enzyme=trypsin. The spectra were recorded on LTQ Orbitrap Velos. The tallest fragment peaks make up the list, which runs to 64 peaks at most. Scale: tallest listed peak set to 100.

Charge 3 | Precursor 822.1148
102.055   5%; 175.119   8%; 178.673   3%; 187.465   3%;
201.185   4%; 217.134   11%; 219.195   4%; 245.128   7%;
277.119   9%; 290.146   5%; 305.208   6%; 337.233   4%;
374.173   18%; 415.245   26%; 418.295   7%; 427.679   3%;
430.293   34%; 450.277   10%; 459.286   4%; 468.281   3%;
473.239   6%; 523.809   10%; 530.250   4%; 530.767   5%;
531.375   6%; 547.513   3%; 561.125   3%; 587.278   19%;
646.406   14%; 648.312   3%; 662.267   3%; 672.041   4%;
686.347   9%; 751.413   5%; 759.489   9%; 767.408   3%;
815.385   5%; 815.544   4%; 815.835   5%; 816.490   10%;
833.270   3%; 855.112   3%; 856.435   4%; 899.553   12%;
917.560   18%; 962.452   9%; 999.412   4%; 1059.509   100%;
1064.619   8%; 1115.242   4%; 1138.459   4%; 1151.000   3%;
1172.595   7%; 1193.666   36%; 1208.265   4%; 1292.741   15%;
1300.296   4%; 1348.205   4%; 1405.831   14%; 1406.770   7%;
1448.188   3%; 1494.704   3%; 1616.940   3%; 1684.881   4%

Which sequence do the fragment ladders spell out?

Precursor (3+) at m/z 822.1148: neutral mass 2463.323 Da.

From a start of water plus a proton (19.018), the y ions read from the C-terminal end:
y1 175.119: +156.101 = R
y2 290.146: +115.027 = D
y(n) 587.278: +297.132 = residues not identified by this step
y(n) 686.347: +99.069 = V
y(n) 815.385: +129.038 = E
y(n) 962.452: +147.067 = F
y(n) 1059.509: +97.057 = P
y(n) 1172.595: +113.086 = L/I
Remainder from the last y ion to MH+: 1291.73 = residues not identified by this step

Here is the b series, read from the N-terminus and starting from a proton (1.007):
b1 418.295: +417.288 = L/I with the terminal +304.21
b2 531.375: +113.080 = L/I
b3 646.406: +115.031 = D
b4 759.489: +113.083 = L/I
b6 917.560: +158.071 = perhaps A + S, or G + T (order unknown)
b7 1064.619: +147.059 = F
b8 1193.666: +129.047 = E
b9 1292.741: +99.075 = V
b10 1405.831: +113.090 = L/I

Sequence with mass gaps: (itraq8)-LLDL[gap 158.071]FEVLPFEV[gap 297.132]DR. Read L as L or I.

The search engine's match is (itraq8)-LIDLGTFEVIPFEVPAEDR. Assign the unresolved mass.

158.071 = GT (calculated 158.069)
297.132 = PAE (calculated 297.132)
Peptide mass: 2463.320 Da (calculated).

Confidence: firm, 99%
Marked peaks: y(1) = 175.119; y(2) = 290.146; y(5) = 587.278; y(6) = 686.347; y(7) = 815.385; y(8) = 962.452; y(9) = 1059.509; y(9) 2+ = 530.250; y(10) = 1172.595; b(1) = 418.295; b(2) = 531.375; b(3) = 646.406; b(4) = 759.489; b(6) = 917.560; b(7) = 1064.619; b(8) = 1193.666; b(9) = 1292.741; b(10) = 1405.831; b(6)-H2O = 899.553; int. PF-CO = 217.134; int. PF = 245.128; int. FE = 277.119; int. PFE = 374.173; int. PFEV = 473.239; immonium E = 102.055